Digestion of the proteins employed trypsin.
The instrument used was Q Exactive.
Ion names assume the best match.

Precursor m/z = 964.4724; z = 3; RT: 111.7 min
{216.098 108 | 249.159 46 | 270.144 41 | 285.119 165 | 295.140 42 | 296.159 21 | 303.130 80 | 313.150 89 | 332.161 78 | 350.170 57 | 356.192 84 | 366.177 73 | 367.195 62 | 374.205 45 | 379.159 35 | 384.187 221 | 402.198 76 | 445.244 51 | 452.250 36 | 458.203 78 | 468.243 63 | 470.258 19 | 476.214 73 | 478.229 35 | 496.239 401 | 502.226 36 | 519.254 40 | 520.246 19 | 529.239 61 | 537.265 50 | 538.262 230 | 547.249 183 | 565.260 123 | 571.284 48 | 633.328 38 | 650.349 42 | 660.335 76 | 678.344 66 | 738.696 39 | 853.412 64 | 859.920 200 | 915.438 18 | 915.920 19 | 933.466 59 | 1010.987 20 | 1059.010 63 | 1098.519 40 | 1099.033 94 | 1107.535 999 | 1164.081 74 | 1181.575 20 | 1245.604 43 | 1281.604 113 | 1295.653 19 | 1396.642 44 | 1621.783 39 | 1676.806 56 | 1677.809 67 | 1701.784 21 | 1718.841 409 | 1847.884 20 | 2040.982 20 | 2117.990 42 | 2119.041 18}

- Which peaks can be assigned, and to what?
  216.098 b3+
270.144 int. PTA
285.119 b4-H2O+
296.159 int. PPT
303.130 b4+
332.161 int. SVY-H2O
350.170 int. SVY
367.195 int. PPTA
374.205 a5+
384.187 b5-H2O+
402.198 b5+
452.250 int. EPPK
496.239 int. PPTAE
520.246 y4-H2O+
537.265 a6+
538.262 y4+
547.249 b6-H2O+
565.260 b6+
650.349 a7+
660.335 b7-H2O+
678.344 b7+
853.412 y7+
859.920 y15++
915.438 y16-H2O++
915.920 y16-NH3++
1059.010 y19++
1099.033 y20-NH3++
1107.535 y20++
1164.081 y21++
1245.604 y22++
1281.604 y11+
1396.642 y12+
1621.783 y14+
1718.841 y15+
1847.884 y16+

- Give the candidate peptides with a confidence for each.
    SGASVYIPPTAEPPKDNSNLSLDAYER: 99%